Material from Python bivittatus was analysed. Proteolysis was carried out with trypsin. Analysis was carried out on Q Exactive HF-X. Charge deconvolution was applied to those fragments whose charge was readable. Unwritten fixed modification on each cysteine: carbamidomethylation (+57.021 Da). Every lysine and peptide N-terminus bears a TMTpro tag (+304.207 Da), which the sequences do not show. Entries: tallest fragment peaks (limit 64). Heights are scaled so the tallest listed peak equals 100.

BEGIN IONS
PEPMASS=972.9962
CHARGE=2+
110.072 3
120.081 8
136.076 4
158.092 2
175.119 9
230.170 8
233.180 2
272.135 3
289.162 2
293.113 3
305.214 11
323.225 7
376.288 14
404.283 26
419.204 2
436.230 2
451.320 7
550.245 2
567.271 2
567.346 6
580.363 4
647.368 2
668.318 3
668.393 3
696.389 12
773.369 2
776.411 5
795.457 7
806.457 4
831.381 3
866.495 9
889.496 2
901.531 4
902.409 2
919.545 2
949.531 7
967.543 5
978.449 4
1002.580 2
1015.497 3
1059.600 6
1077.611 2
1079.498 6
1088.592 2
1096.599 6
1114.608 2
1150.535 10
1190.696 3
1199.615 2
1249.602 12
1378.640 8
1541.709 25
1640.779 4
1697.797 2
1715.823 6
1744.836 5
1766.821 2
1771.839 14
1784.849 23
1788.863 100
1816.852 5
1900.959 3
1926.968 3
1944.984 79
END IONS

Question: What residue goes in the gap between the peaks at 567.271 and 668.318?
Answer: Measured gap 101.047 versus residue mass 101.048: a match to threonine (T).

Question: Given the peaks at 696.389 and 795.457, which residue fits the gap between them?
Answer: The distance between the peaks is 99.068, which fits the residue mass of valine (V), 99.068.

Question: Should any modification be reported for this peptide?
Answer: Negative.

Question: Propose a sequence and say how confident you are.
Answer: VYEVATFYTMFNR
Est. probability: 0.99

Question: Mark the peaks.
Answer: F immonium at 120.081, Y immonium at 136.076, y1-NH3 at 158.092, y1 at 175.119, y2-NH3 at 272.135, y2 at 289.162, whole tag at 305.214, a1 at 376.288, b1 at 404.283, y3-NH3 at 419.204, y3 at 436.230, y4-NH3 at 550.245, y4 at 567.271, b2 at 567.346, y5 at 668.318, a3 at 668.393, b3 at 696.389, b4 at 795.457, y6 at 831.381, b5 at 866.495, b6-H2O at 949.531, b6 at 967.543, y7 at 978.449, y8 at 1079.498, b7-H2O at 1096.599, b7 at 1114.608, y9 at 1150.535, y10 at 1249.602, y11 at 1378.640, y12 at 1541.709, parent at 1944.984

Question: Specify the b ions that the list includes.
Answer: b1, b2, b3, b4, b5, b6 and b7.